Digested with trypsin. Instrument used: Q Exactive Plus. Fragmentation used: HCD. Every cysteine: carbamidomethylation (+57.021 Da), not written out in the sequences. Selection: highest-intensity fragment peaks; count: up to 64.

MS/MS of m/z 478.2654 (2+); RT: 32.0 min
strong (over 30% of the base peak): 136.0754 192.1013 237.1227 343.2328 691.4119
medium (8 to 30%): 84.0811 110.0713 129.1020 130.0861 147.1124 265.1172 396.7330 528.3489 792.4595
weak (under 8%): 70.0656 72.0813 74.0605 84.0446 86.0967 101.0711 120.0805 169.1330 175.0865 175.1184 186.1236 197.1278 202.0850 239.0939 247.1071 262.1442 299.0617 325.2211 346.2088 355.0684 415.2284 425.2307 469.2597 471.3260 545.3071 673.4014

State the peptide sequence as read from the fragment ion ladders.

The precursor, m/z 478.2654 with charge state 2+, has neutral mass 954.516 Da.

y series, read from the C-terminus, starting from water plus a proton (19.018):
y1 147.1124: +128.0946 = K
y3 343.2328: +196.1204 = maybe P + V; order not shown
y4 471.3260: +128.0932 = K
y5 528.3489: +57.0229 = G
y6 691.4119: +163.0630 = Y
y7 792.4595: +101.0476 = T
Whole peptide (MH+) minus the last y ion: 163.06 = Y

That gives YTYGK[196.1204]K; these steps do not settle the rest.

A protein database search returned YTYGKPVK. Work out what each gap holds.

196.1204: PV, 196.121 by calculation
Calculated mass 954.517 Da; observed 954.516 Da.

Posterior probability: 0.99
Ions assigned:
immonium P: 70.07
immonium V: 72.08
immonium T: 74.06
immonium K-NH3: 84.08
y1-H2O: 129.10
y1-NH3: 130.09
immonium Y: 136.08
y1: 147.11
PV-CO internal: 169.13
GK internal: 186.12
PV internal: 197.13
a2: 237.12
b2-H2O: 247.11
b2: 265.12
y3-H2O: 325.22
y3: 343.23
y6++: 346.21
y7++: 396.73
parent-H2O++: 469.26
y4: 471.33
y5: 528.35
y6: 691.41
y7: 792.46